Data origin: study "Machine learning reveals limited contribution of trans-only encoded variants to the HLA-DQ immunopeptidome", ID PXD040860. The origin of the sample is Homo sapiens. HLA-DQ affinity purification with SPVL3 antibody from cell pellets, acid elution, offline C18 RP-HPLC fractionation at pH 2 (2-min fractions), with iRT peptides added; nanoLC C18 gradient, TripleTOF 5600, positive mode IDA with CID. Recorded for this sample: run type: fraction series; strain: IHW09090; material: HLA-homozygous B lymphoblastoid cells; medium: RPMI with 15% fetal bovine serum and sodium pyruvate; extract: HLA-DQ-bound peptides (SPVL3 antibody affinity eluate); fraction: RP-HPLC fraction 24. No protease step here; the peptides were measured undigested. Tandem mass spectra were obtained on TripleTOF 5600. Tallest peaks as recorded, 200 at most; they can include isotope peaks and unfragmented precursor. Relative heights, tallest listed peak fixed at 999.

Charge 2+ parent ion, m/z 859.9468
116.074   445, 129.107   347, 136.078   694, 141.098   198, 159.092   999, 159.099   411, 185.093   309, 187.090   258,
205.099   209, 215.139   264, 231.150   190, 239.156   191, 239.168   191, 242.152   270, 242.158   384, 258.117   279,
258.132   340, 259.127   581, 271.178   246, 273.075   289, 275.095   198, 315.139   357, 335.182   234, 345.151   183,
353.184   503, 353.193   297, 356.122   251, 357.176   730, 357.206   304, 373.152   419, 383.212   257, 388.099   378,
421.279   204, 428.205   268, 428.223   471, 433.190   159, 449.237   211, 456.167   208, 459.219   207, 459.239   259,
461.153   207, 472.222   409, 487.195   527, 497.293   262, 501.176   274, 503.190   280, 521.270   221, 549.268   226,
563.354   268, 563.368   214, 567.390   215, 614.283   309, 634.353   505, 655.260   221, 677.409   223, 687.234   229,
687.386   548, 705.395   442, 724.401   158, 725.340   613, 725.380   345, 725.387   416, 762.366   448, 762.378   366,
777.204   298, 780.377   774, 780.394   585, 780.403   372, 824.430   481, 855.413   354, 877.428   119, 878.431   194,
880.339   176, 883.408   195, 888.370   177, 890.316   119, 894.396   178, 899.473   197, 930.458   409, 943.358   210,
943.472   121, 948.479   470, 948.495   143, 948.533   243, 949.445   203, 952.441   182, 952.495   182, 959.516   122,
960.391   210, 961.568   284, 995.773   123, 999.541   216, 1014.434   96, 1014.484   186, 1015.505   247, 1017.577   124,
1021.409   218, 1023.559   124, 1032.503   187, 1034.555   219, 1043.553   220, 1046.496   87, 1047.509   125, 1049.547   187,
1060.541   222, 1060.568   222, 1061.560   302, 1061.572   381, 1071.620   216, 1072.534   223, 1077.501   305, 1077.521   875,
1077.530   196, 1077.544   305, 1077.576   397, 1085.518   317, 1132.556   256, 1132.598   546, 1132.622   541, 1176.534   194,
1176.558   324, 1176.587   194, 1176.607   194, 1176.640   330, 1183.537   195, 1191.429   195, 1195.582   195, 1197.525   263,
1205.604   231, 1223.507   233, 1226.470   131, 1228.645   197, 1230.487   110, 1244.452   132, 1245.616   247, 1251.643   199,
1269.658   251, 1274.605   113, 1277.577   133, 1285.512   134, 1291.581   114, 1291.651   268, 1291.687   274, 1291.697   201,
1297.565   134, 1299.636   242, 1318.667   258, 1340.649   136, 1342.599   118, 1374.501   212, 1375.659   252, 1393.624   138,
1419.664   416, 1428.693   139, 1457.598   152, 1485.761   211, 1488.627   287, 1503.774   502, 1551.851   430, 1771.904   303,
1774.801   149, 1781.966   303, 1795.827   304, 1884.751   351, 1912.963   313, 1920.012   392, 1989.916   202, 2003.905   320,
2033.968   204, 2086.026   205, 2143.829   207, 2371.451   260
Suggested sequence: LQDAPPGTPAIAWGEVP
Certainty: 99%
Formula: C79H119N19O24 | Monoisotopic mass: 1717.8675 Da | Species: Homo sapiens | Observed mass: 1717.879 Da | Stretches of unproven order: L1-Q2, P5-T8, P9-A10, G14-E15, V16-P17
Annotation: W immonium (159.092); y2 (215.139); b2 (242.152); b3 (357.176); b8-H2O (762.378); b8 (780.394); y8-H2O (824.430); b10-H2O (930.458); b10 (948.479); b11-H2O (1043.553); b11 (1061.560); b12 (1132.598); y12-H2O (1176.607); y13 (1291.651); b13 (1318.667)